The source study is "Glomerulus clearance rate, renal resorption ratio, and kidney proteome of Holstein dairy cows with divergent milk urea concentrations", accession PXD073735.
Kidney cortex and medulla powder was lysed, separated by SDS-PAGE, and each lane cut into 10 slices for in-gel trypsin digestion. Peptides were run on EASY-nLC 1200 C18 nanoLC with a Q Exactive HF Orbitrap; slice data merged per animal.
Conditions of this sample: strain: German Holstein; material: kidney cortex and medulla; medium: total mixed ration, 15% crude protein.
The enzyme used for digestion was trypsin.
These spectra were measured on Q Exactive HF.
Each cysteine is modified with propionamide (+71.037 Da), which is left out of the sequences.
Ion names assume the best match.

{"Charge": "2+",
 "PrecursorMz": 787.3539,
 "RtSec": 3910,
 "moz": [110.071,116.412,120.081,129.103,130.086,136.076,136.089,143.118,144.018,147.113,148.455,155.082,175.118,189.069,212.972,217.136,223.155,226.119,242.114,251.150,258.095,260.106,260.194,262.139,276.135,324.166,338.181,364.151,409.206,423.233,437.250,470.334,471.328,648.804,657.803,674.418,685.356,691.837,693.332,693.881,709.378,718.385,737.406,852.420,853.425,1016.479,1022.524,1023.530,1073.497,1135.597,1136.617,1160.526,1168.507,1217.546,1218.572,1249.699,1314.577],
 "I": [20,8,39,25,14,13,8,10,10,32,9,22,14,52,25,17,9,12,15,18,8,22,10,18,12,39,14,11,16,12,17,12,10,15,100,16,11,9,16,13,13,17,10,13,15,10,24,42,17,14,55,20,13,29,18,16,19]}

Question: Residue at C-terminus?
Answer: K, lysine.

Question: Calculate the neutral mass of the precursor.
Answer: A neutral mass of 1572.693 Da follows from (m/z − 1.00728) × 2.

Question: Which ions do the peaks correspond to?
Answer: immonium F (120.081), y1-H2O (129.103), y1-NH3 (130.086), immonium Y (136.076), y1 (147.113), b2 (189.069), int. GAP (226.119), int. PGS (242.114), b3 (260.106), y2 (262.139), int. AEY (364.151), y3 (409.206), y12-H2O++ (648.804), y12++ (657.803), y5 (685.356), y13++ (693.332), y8 (1016.479), y9 (1073.497), y10 (1160.526), y11 (1217.546)

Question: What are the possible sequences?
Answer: MGAPGSGMAEYLFDK
ID confidence: near certain, 99%

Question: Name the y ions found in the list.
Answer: y1, y2, y3, y5, y8, y9, y10, y11, y12 and y13.

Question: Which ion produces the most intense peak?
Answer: The peak at m/z 657.803 is the ion y12++, which here means the last 12 residues (PGSGMAEYLFDK), charge 2+.

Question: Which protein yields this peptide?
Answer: Ferritin heavy chain (FTH1, O46414), residues 159 to 173; the same sequence is also encoded elsewhere (other genes: 3).

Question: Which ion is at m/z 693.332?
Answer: m/z 693.332 corresponds to y13++, i.e. the last 13 residues (APGSGMAEYLFDK), charge 2+.